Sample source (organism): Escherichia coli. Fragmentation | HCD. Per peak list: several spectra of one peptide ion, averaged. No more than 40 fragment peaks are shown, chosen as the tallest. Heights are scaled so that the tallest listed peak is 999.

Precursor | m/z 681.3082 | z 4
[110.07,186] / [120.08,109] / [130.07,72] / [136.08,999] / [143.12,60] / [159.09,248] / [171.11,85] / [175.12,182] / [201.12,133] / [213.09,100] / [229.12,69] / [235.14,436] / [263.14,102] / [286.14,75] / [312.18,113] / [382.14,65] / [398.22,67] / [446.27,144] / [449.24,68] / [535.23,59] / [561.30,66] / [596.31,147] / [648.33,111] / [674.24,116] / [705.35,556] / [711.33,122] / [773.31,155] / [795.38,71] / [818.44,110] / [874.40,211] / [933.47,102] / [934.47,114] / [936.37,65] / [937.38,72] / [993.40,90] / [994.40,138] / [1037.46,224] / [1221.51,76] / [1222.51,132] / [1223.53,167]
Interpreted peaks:
m/z 175.12: y1
m/z 312.18: y2
m/z 449.24: y3
m/z 596.31: y4
m/z 711.33: y5
m/z 874.40: y6
m/z 1037.46: y7
m/z 263.14: b2
m/z 235.14: a2
m/z 213.09: internal PD
m/z 398.22: internal FIH
m/z 110.07: Imm-H
m/z 120.08: Imm-F
m/z 136.08: Imm-Y
m/z 159.09: Imm-W
Top candidate: YVFIHGPENPDETWYYDFHHR
Certainty: 90%
Mods: none | Formula: C129H164N32O35 | Matched intensity: 53%